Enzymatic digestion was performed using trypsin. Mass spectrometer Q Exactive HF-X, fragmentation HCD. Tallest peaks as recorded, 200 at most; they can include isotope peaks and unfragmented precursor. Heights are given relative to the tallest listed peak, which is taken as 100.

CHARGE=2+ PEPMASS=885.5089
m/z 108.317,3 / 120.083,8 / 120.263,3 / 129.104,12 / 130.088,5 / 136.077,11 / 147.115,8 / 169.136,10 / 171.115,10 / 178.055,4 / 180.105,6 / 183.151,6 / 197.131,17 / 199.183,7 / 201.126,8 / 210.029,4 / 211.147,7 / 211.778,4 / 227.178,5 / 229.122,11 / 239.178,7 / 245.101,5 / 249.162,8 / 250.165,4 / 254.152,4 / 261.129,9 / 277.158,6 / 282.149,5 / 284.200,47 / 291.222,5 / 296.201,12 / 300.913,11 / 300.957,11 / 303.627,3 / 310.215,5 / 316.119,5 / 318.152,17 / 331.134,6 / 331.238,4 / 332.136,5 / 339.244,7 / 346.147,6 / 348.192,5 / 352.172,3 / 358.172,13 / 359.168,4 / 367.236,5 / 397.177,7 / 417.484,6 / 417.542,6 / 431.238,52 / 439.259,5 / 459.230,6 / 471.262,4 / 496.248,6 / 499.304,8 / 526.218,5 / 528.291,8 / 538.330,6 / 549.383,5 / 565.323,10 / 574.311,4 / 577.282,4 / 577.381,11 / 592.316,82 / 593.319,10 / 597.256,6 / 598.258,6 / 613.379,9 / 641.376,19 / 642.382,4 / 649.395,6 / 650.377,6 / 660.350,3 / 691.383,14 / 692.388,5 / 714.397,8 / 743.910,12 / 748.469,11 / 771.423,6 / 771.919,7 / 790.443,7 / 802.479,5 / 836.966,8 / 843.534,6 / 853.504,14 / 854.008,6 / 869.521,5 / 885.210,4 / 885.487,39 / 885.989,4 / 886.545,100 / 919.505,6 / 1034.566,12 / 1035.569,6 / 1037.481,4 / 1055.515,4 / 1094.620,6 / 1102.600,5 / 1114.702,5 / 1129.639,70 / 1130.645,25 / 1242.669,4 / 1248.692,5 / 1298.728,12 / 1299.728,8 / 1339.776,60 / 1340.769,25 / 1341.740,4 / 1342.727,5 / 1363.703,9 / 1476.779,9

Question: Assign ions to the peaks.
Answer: 147.12 y_1 +K, 348.19 y_4 +GSG, 592.32 y_6 +PF, 691.38 y_7 +V, 919.51 y_9 +EV, 1129.64 y_11 +PL, 565.32 y_11++, 1339.78 y_13 +PL, 743.91 y_14++ +M(+15.99), 171.12 b_2 +LG, 284.20 b_3 +L, 431.24 b_4 +M(+15.99), 528.29 b_5 +P, 641.38 b_6 +L, 129.10 y_1-H2O, 130.09 y_1-NH3, 367.24 b_4-CH4SO, 577.38 b_6-CH4SO, 1114.70 b_11-CH4SO, 613.38 a_6, 853.50 precursor-CH4SO++, 169.14 int VP-CO, 183.15 int PL-CO, 197.13 int VP, 201.13 int EV-CO, 211.15 int PL, 229.12 int EV, 261.13 int LM(+15.99), 296.20 int VVP, 318.15 int GLM(+15.99), 439.26 int PLEV, 538.33 int PLEVV, 649.40 int PLPLEV, 120.08 imm(F), 593.32 y_6 13C, 642.38 b_6 13C, 692.39 y_7 13C, 854.01 precursor-CH4SO++ 13C, 1130.65 y_11 13C, 1340.77 y_13 13C

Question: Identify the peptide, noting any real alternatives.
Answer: LGLM(+15.99)PLPLEVVPFGSGK - confident, 99%

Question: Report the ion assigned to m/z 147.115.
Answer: The peak at m/z 147.115 is y_1: the last residue (K), charge 1+.

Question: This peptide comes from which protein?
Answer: Ribose-5-phosphate isomerase A (rpiA, A0AB35FZF1, Leuconostoc gelidum), residues 130 to 146; number of other genes with the same peptide: 1.

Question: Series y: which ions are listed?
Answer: y1, y4, y6, y7, y9, y11, y13 and y14.

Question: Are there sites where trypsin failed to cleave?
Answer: Zero missed sites.